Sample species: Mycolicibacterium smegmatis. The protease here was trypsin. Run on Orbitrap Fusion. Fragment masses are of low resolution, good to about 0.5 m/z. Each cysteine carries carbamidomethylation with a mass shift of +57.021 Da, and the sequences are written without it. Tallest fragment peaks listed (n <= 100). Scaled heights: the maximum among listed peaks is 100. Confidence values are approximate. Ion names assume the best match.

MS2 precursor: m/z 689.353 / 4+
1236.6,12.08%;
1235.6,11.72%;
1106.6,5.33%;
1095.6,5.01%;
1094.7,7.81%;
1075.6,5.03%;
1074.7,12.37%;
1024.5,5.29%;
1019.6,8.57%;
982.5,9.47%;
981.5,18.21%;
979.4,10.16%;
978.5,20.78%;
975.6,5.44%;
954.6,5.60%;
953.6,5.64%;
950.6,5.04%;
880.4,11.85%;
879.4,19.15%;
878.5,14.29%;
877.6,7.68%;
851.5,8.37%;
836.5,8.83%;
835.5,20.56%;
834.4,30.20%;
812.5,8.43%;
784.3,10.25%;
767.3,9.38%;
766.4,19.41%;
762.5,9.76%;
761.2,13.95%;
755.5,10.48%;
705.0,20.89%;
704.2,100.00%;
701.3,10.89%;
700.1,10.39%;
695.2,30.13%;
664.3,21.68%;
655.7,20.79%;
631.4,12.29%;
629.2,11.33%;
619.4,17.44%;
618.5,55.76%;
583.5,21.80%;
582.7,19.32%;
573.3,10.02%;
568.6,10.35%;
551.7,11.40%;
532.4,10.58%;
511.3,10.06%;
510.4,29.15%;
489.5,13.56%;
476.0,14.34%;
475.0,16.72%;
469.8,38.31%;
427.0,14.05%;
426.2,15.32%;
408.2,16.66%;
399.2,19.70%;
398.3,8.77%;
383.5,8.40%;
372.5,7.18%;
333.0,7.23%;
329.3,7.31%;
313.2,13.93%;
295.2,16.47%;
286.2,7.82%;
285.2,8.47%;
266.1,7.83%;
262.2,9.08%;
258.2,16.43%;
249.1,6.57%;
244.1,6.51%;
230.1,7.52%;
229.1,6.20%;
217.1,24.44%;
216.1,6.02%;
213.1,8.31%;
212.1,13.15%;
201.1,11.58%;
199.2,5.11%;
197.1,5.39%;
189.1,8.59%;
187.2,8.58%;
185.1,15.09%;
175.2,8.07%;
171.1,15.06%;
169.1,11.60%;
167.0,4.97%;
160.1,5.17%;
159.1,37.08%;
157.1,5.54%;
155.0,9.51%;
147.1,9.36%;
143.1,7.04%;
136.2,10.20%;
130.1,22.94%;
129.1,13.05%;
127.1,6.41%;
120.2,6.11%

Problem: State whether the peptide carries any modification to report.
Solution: No, nothing to report.

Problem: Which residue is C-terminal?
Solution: K = lysine.

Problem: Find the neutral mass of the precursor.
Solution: Taking the proton mass 1.00728 off the m/z and then multiplying by 4 gives 2753.383 Da.

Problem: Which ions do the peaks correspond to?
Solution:
- 147.1: y1 +K
- 262.2: y2 +D
- 399.2: y3 +H
- 664.3: y5 +HQ
- 834.4: y7 +GI
- 981.5: y8 +F
- 1094.7: y9 +L
- 704.2: y13^2
- 469.8: y13^3
- 217.1: b2 +TD
- 629.2: b6
- 766.4: b7 +H
- 879.4: b8 +I
- 978.5: b9 +V
- 1235.6: b11 +WA
- 618.5: b11^2
- 129.1: y1-H2O
- 130.1: y1-NH3
- 244.1: y2-H2O
- 695.2: y13-H2O^2
- 199.2: b2-H2O
- 189.1: a2
- 120.2: Imm-F
- 159.1: Imm-W
- 767.3: b7 13C
- 835.5: y7 13C
- 880.4: b8 13C
- 979.4: b9 13C
- 982.5: y8 13C
- 1095.6: y9 13C

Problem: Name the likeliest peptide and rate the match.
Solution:
- TDAGFHHIVWALPGGTLFGIHQHDK	almost certain

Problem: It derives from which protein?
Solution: Glyoxalase/bleomycin resistance protein/dioxygenase (MSMEG_4313, A0R0A1), residues 45 to 69; the same sequence is also encoded elsewhere (other genes: 1).